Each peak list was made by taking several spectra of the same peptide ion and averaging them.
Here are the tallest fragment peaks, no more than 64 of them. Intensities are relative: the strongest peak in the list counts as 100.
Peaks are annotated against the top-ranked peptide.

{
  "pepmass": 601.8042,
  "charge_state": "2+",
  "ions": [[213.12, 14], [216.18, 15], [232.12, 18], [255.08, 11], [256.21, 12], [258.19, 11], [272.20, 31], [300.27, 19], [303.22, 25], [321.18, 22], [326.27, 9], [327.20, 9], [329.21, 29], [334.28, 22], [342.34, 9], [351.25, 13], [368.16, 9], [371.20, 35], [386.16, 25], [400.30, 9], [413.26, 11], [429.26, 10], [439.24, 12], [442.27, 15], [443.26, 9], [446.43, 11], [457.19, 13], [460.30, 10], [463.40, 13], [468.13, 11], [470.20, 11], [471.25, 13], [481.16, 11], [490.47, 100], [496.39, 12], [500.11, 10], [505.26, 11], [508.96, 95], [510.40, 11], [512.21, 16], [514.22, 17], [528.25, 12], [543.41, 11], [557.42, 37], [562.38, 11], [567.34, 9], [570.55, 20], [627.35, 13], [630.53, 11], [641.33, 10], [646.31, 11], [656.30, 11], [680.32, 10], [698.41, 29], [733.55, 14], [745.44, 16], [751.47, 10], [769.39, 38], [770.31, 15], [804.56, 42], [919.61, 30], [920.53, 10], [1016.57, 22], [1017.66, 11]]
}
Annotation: y4 321.18, y6 +AI 505.26, y7 +G 562.38, b3 +AAI 256.21, b4 +D 371.20, b5 +A 442.27, b8 +GAA 641.33, b9 +G 698.41, b10 +A 769.39, y3-H2O 216.18, b9-H2O 680.32, b10-H2O 751.47, a6 471.25, b10 iso1 770.31
Possible identities: {"AAIDAGAAGAISGSA": "near certain, 99%"}
Calculated mass: 1201.5939 Da
Share of listed intensity explained: 21%
Backbone bonds with an ion: 7 of 14
Species: Escherichia coli

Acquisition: Organism: Escherichia coli. Fragmentation type: HCD. MS2 resolution: low (0.5 m/z tolerance).